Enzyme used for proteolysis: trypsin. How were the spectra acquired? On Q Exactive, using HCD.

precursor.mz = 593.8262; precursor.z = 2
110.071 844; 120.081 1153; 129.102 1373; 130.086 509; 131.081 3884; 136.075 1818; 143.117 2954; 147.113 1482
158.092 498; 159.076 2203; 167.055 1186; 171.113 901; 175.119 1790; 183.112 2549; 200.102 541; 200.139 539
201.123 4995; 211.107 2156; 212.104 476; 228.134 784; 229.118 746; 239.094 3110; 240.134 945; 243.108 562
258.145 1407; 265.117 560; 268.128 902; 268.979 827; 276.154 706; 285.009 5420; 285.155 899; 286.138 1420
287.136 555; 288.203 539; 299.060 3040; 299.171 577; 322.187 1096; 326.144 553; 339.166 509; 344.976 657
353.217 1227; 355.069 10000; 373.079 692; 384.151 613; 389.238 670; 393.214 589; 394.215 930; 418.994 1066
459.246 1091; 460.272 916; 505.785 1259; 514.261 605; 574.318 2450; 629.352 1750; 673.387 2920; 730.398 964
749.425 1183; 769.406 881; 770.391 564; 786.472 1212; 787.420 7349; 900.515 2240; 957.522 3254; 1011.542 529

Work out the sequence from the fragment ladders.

Given a precursor m/z of 593.8262 and a charge of 2+, the neutral mass equals 1185.638 Da.

Take water plus a proton (19.018) as the start and read the y series from the C-terminus:
y1 147.113: +128.095 = K
y2 276.154: +129.041 = E
y3 389.238: +113.084 = L/I
y4 460.272: +71.034 = A
y5 574.318: +114.046 = N
y6 673.387: +99.069 = V
y7 786.472: +113.085 = L/I
y8 900.515: +114.043 = N
MH+ - last y ion: 286.13 = a stretch of undetermined residues

b-ion series, N-terminus onward, starting at 1.007 (a proton):
b2 159.076: +158.069 = possibly A + S, or G + T (order not shown)
b3 287.136: +128.060 = Q
b5 514.261: +227.125 = possibly A + R, or L/I + N, or Q + V (order not shown)

These singly charged ions give only part of the sequence: [gap 158.069]QNLVNALEK. L stands for leucine or isoleucine, which have the same mass.

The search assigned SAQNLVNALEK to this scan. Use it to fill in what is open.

SA accounts for the 158.069 gap (calc. 158.069).
Calculated mass 1185.635 Da; observed 1185.638 Da.

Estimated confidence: high
Assignments:
ion	m/z
y1-H2O	129.102
y1-NH3	130.086
a2	131.081
y1	147.113
b2	159.076
y2-H2O	258.145
y2	276.154
internal-VNA	285.155
b3	287.136
internal-NAL	299.171
b4-NH3	384.151
y3	389.238
y4	460.272
y9-H2O^2	505.785
b5	514.261
y5	574.318
y6	673.387
y7	786.472
y8	900.515
y9-NH3	1011.542